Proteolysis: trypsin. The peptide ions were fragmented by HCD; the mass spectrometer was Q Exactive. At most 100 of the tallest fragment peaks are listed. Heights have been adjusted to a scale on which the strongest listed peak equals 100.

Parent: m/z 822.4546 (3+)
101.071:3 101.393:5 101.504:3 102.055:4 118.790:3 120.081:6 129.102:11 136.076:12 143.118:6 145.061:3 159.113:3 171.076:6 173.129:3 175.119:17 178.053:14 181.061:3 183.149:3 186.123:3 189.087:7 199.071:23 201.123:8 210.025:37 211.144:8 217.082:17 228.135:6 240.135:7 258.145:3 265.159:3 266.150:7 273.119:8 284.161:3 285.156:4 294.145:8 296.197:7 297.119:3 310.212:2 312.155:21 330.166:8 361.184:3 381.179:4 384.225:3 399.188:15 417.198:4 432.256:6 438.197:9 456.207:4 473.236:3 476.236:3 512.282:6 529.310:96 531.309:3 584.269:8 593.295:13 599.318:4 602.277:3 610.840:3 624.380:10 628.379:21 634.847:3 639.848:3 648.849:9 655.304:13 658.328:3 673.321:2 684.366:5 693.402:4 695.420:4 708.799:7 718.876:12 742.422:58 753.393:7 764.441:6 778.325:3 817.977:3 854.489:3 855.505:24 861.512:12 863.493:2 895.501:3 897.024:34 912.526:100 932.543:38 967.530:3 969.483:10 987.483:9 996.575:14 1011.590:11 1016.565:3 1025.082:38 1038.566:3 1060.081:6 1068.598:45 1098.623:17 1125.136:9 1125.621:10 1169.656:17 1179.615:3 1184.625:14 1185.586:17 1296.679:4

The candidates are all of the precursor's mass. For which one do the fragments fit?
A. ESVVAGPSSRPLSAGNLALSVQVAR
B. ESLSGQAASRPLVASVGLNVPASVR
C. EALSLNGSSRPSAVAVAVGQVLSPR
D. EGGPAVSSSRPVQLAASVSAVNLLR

Answer B: ESLSGQAASRPLVASVGLNVPASVR.

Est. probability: 99%
Annotation: 912.53 is y9+ | 529.31 is y5+ | 742.42 is y7+ | 1068.60 is y22++ | 932.54 is y19++ | 1025.08 is y21++ | 897.02 is y18++ | 855.51 is y8+ | 199.07 is b2-H2O+ | 312.16 is b3-H2O+ | 628.38 is y6+ | 217.08 is b2+ | 1098.62 is y11+ | 1169.66 is y12+ | 175.12 is y1+ | 399.19 is b4-H2O+ | 996.58 is y20++ | 655.30 is b7-H2O+ | 861.51 is y17++ | 718.88 is b15-H2O++ | 1011.59 is y10+ | 969.48 is b10-H2O+ | 987.48 is b10+ | 1125.14 is y23++ | 648.85 is b13++ | 584.27 is b6-H2O+ | 211.14 is internal PL | 273.12 is internal SGQ | 330.17 is b3+ | 201.12 is internal SL | 189.09 is a2+ | 240.14 is internal LSG-H2O | 432.26 is y4+ | 512.28 is y5-NH3+ | 228.14 is internal LN | 1060.08 is y22-NH3++ | 684.37 is b14++ | 417.20 is b4+ | 599.32 is b12++ | 102.06 is a1+ | 1296.68 is b13+ | 456.21 is b5-H2O+ | 285.16 is internal GLN | 384.23 is internal VGLN | 101.07 is Imm-Q | 639.85 is b13-H2O++ | 265.16 is y5++ | 1016.57 is y21-NH3++ | 258.15 is internal LSG | 173.13 is internal SL-CO | 895.50 is y9-NH3+ | 602.28 is b6+ | 183.15 is internal PL-CO | 145.06 is internal SG | 1179.62 is b12-H2O+ | 310.21 is internal PLV | 673.32 is b7+